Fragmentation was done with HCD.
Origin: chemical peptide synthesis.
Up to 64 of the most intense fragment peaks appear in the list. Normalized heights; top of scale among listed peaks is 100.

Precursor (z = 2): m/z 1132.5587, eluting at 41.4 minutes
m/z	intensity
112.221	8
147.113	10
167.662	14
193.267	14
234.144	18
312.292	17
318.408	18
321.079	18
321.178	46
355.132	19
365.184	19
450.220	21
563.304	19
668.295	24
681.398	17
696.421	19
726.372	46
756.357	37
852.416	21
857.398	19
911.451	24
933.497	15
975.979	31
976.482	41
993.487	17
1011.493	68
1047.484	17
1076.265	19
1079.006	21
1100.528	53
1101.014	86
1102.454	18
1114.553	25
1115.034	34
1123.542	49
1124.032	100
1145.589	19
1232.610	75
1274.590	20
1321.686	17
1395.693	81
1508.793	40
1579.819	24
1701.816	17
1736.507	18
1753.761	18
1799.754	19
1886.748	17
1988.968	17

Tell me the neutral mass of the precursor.
(m/z − 1.00728) × 2 = 2263.103 Da.

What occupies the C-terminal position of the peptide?
K, lysine.

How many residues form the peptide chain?
The peptide has 19 residues.

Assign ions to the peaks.
mz,ion
147.113,y1 +K
234.144,y2 +S
321.178,y3 +S
450.220,y4 +E
563.304,y5 +L
726.372,y6 +Y
1145.589,y9 +YQK
1232.610,y10 +S
1395.693,y11 +Y
1508.793,y12 +L
1579.819,y13 +A
911.451,y15^2 +QN
975.979,y16^2 +E
1011.493,y17^2 +A
756.357,b7
1701.816,b14
668.295,b6-NH3
852.416,b8-NH3
1123.542,p-H2O^2
1124.032,p-NH3^2
976.482,y16^2 iso1

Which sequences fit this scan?
#1 IEAEQNALYSYQKYLESSK, high